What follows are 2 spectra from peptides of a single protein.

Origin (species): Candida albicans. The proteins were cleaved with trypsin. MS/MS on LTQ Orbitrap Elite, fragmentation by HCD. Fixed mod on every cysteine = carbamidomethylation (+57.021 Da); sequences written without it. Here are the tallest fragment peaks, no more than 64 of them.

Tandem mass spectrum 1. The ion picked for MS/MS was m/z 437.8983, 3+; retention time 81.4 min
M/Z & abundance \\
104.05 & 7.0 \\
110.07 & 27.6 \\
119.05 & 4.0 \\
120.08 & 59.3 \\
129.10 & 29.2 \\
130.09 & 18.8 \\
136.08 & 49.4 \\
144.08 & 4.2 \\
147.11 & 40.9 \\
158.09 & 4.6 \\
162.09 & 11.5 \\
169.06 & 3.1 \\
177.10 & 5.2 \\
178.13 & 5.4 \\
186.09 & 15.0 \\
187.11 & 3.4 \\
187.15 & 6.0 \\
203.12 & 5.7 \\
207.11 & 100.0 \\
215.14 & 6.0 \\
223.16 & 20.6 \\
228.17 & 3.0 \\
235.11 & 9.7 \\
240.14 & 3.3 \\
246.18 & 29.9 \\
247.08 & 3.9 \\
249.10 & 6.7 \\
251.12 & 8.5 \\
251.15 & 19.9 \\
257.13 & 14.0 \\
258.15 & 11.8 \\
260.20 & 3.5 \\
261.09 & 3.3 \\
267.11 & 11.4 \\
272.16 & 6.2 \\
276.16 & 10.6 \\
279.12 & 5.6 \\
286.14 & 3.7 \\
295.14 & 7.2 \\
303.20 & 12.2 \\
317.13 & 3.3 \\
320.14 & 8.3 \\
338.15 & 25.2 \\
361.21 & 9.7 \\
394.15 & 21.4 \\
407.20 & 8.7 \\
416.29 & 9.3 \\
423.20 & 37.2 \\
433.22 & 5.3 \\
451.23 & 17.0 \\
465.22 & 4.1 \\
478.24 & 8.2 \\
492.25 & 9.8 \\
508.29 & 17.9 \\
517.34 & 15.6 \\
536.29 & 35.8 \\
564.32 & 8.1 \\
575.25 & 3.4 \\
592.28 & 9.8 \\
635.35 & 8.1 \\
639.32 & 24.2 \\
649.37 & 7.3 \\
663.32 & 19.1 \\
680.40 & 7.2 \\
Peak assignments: y1 +K (147.11), y2 +E (276.16), y3 +M (407.20), y4 +A (478.24), y5 +N (592.28), y6 +A (663.32), b2 +HI (251.15), b4 +GD (423.20), b5 +L (536.29), b6 +L (649.37), y1-18 (129.10), y1-17 (130.09), y2-18 (258.15), y5-17 (575.25), a2 (223.16), a5 (508.29), int. ANA (257.13), int. IGD (286.14), int. NAM (317.13), M immonium (104.05), H immonium (110.07)
Call: HIGDLLANAMEK
Certainty: very strong
Alternative assignments: none close

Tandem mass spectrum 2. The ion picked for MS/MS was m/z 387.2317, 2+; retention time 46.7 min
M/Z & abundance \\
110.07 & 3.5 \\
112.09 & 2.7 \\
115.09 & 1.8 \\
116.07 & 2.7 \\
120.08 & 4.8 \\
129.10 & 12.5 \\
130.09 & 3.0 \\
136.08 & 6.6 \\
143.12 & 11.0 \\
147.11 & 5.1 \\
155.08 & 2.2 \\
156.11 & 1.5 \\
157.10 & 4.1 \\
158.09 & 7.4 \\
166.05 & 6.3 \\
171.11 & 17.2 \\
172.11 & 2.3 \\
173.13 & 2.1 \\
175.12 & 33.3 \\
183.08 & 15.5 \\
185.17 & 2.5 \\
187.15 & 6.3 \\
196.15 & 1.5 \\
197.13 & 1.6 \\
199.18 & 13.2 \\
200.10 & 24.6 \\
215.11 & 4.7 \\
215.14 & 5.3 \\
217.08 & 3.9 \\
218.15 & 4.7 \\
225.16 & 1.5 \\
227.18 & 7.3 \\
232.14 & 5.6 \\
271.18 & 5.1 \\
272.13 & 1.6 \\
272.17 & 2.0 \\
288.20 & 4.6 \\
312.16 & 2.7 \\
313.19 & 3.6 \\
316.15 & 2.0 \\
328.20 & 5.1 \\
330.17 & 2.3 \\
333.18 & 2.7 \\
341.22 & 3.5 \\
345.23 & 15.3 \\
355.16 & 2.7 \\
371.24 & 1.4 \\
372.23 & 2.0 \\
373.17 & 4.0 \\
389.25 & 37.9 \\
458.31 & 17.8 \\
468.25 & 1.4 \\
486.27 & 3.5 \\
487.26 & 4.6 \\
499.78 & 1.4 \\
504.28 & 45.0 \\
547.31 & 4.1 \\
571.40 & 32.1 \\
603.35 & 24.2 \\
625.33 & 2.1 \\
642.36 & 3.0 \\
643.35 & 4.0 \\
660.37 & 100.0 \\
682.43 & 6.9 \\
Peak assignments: y1 +R (175.12), y2 +I (288.20), y3 +T (389.25), y4 +D (504.28), y5 +V (603.35), y6 +G (660.37), b2 +LG (171.11), y1-17 (158.09), y2-17 (271.18), y3-18 (371.24), y3-17 (372.23), y4-18 (486.27), y4-17 (487.26), y6-18 (642.36), y6-17 (643.35), b5-18 (468.25), a2 (143.12), int. GV-28 (129.10), int. GV (157.10), int. TI-28 (187.15), int. TI-18 (197.13), int. TI (215.14), int. DT (217.08), int. GVD (272.13), int. DTI-18 (312.16), int. VDT (316.15), int. DTI (330.17), int. GVDT (373.17), R-17 immonium (112.09)
Call: LGVDTIR
Certainty: very strong
Alternative assignments: none close
Further peaks fit a co-eluting peptide: AQLIIGR, 2+, precursor 385.75. Ions: b2 (200.10), y2 (232.14), b3 (313.19), y3 (345.23), y4 (458.31), y5 (571.40)

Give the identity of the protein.
Heat shock protein 60, mitochondrial (HSP60, O74261).

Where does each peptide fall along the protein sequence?
HIGDLLANAMEK (173-184), LGVDTIR (457-463).

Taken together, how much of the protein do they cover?
19 of 566 amino acid residues (3%).